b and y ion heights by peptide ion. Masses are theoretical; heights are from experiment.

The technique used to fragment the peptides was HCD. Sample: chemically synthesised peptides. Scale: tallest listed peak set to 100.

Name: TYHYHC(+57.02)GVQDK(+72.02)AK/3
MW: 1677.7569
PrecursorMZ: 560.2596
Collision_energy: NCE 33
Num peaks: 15
147.113 25 y1
218.150 32 y2
265.118 19 b2
331.179 3 y5^2
351.653 11 b5^2
402.177 46 b3
418.266 51 y3
460.179 16 b7^2
533.293 59 y4
565.241 16 b4
661.352 100 y5
702.299 21 b5
760.420 31 y6
817.441 82 y7
919.352 6 b7

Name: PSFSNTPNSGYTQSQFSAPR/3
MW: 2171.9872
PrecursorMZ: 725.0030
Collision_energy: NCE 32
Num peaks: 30
172.108 2 y3^2
175.119 53 y1
185.092 28 b2
272.172 79 y2
289.158 8 y5^2
332.160 11 b3
343.209 35 y3
353.188 6 y6^2
419.193 11 b4
430.241 53 y4
460.733 5 y8^2
533.235 17 b5
577.309 69 y5
592.788 7 y10^2
634.283 15 b6
705.368 50 y6
721.837 1 y13^2
731.336 3 b7
770.363 9 y14^2
792.400 100 y7
820.887 7 y15^2
920.458 39 y8
932.411 3 b9
989.432 25 b10
1021.506 42 y9
1152.496 2 b11
1184.569 7 y10
1241.591 1 y11
1253.543 7 b12
1442.666 3 y13

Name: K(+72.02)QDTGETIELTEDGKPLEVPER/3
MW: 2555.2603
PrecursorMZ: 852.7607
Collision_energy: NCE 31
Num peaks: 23
175.119 100 y1
304.162 67 y2
315.166 5 y5^2
329.182 4 b2
401.214 7 y3
420.235 1 y7^2
444.209 38 b3
545.257 18 b4
570.306 1 y10^2
594.293 3 b10^2
602.278 2 b5
644.817 1 b11^2
685.352 1 y12^2
731.321 12 b6
766.852 1 b13^2
795.362 2 b14^2
832.368 36 b7
859.410 2 b15^2
945.452 9 b8
1078.534 13 b19^2
1114.550 1 y20^2
1417.669 1 b12
1532.696 2 b13

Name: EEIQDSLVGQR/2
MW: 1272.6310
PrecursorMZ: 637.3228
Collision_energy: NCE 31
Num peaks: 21
175.119 27 y1
259.092 43 b2
286.679 1 y5^2
303.178 3 y2
360.199 36 y3
372.177 7 b3
387.709 1 y7^2
451.738 1 y8^2
459.267 22 y4
500.235 1 b4
508.280 2 y9^2
572.352 9 y5
659.383 25 y6
702.294 1 b6
774.410 100 y7
815.378 1 b7
902.469 42 y8
914.447 1 b8
971.468 1 b9
1015.553 10 y9
1144.596 1 y10

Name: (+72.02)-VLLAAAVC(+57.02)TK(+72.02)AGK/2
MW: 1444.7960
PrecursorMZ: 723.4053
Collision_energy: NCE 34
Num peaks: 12
147.113 7 y1
172.097 4 b1
204.134 8 y2
275.171 13 y3
285.181 100 b2
398.265 64 b3
469.302 42 b4
475.287 11 y4
540.339 28 b5
576.335 12 y5
611.376 11 b6
710.445 3 b7

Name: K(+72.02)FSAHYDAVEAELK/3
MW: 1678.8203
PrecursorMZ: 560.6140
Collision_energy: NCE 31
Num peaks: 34
147.113 92 y1
218.116 1 b3^2
260.197 100 y2
295.163 1 y5^2
322.164 48 b5^2
348.192 30 b2
389.239 11 y3
435.224 20 b3
460.277 52 y4
461.209 65 b7^2
496.727 30 b8^2
506.261 11 b4
519.261 3 y9^2
546.261 8 b9^2
587.791 45 y10^2
589.319 42 y5
610.783 19 b10^2
623.309 11 y11^2
643.320 38 b5
666.825 64 y12^2
688.388 18 y6
740.359 52 y13^2
759.425 33 y7
806.383 1 b6
874.452 42 y8
921.410 11 b7
992.447 27 b8
1037.515 47 y9
1091.516 17 b9
1174.574 3 y10
1245.611 2 y11
1291.595 1 b11
1332.643 1 y12
1420.638 4 b12

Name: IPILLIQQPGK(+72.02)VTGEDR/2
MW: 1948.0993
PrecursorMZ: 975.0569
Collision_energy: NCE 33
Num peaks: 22
175.119 18 y1
211.144 51 b2
290.146 9 y2
324.228 78 b3
437.312 72 b4
476.210 7 y4
515.762 1 y9^2
550.396 39 b5
577.258 10 y5
663.480 7 b6
676.326 5 y6
791.539 5 b7
876.442 3 y7
919.598 3 b8
933.464 7 y8
1030.516 100 y9
1158.575 26 y10
1286.634 44 y11
1399.718 43 y12
1512.802 25 y13
1625.886 12 y14
1738.970 5 y15

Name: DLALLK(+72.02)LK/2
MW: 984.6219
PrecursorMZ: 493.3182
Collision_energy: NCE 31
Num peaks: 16
147.113 16 y1
229.118 71 b2
260.197 16 y2
287.202 1 y4^2
300.155 39 b3
343.744 3 y5^2
379.263 1 y6^2
413.239 8 b4
420.265 1 b7^2
460.313 23 y3
526.324 1 b5
573.397 44 y4
686.481 30 y5
726.440 2 b6
757.518 100 y6
839.524 1 b7

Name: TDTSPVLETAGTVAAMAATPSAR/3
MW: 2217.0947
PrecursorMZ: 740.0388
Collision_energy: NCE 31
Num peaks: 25
175.119 42 y1
217.082 42 b2
318.130 16 b3
402.705 3 y8^2
405.162 17 b4
430.241 73 y4
531.289 51 y5
601.283 17 b6
602.326 100 y6
673.363 89 y7
688.354 2 y15^2
714.367 22 b7
804.403 61 y8
843.409 1 b8
875.440 42 y9
944.457 8 b9
946.477 45 y10
950.993 4 y20^2
1015.494 8 b10
1045.546 4 y11
1072.516 9 b11
1173.563 19 b12
1203.615 2 y13
1343.669 9 b14
1414.706 2 b15

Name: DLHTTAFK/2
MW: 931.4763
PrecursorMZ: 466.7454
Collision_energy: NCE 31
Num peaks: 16
147.113 21 y1
229.118 4 b2
284.160 1 y5^2
294.181 11 y2
320.158 4 b6^2
352.690 44 y6^2
365.218 4 y3
366.177 11 b3
409.232 10 y7^2
467.225 100 b4
567.314 19 y5
568.273 3 b5
639.310 8 b6
704.373 13 y6
786.378 1 b7
817.457 1 y7